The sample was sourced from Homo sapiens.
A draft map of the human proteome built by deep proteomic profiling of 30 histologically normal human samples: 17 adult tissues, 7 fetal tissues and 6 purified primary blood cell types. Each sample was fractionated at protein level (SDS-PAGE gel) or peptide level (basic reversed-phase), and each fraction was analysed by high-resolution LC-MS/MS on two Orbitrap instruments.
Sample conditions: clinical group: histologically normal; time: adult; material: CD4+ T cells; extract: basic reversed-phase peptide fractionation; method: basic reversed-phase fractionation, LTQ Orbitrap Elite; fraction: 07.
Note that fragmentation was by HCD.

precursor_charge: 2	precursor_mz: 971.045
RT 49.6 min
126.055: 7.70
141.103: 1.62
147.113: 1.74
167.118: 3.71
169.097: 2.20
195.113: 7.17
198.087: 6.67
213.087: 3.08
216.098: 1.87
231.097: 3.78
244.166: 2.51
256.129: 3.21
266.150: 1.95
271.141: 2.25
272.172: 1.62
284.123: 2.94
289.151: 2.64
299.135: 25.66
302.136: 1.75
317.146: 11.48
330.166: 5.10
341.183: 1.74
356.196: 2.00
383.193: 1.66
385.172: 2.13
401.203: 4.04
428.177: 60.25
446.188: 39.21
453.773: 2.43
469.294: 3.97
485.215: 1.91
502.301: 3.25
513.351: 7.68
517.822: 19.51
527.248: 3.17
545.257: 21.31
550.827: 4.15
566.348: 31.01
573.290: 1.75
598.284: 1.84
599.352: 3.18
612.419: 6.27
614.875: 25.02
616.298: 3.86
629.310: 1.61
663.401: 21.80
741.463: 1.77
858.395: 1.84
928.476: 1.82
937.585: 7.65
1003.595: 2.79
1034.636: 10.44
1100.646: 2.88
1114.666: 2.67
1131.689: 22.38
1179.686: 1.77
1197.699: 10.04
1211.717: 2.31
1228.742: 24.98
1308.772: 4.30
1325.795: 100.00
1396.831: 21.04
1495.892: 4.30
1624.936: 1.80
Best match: (carb)-TATEVAPPPPPVEVPIRK
Posterior probability: 99%
Next best: none in contention
Mods: carbamylation on the N-terminus
Elemental formula: C88H145N23O26
Calculated mass: 1940.0731 Da
Bonds covered: 13 of 17
Order not fixed by the main ion series: T1-A2, P11-V12, P15-R17
Marked peaks:
- y12, 1325.795
- b4-18, 428.177
- b4, 446.188
- y10(2+), 566.348
- b3-18, 299.135
- y11(2+), 614.875
- y11, 1228.742
- y10, 1131.689
- y12(2+), 663.401
- b5, 545.257
- y13, 1396.831
- y9(2+), 517.822
- b3, 317.146
- y9, 1034.636
- y4, 513.351
- y8, 937.585
- PP internal, 195.113
- b2-18, 198.087
- y5, 612.419
- TEV internal, 330.166
- y14, 1495.892
- y12-17, 1308.772
- ATEV internal, 401.203
- b6, 616.298
- TE internal, 231.097
- PP-28 internal, 167.118
- b5-18, 527.248
- TE-18 internal, 213.087
- ATE-18 internal, 284.123
- y10-17, 1114.666
- a3, 289.151
- y11-17, 1211.717
- AP internal, 169.097
- APP internal, 266.150
- b2, 216.098
- b6-18, 598.284
- y15, 1624.936
- y6, 741.463
- ATE internal, 302.136
- y1, 147.113
- AP-28 internal, 141.103